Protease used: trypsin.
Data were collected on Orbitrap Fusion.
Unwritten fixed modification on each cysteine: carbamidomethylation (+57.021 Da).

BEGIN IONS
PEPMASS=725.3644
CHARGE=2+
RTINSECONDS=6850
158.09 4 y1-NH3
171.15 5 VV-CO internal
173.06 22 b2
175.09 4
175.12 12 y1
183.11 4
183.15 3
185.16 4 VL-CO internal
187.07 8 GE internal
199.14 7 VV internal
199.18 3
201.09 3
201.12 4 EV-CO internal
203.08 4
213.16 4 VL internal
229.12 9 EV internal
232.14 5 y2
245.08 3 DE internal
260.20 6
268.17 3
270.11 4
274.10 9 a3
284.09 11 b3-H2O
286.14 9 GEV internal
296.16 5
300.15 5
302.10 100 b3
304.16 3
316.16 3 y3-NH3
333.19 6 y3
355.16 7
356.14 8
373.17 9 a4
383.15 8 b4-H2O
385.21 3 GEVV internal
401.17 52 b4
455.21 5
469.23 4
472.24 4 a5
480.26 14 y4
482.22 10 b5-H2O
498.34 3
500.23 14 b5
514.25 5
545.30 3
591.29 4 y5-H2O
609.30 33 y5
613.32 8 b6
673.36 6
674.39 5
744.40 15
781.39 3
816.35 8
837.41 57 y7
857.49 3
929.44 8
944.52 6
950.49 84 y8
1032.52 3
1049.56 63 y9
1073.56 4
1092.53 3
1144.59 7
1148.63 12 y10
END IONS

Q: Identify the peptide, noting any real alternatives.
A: DGEVVLIDEFTGR
Assignment confidence: 99%
Likely interfering peptide: KPEM[Oxidation]DAQLVAESIAQQLER (3+), giving y2 304.16, y4 545.30, y5 673.36, y6 744.40, b7 816.35, y7 857.49, b8 929.44, y8 944.52, y9 1073.56, y10 1144.59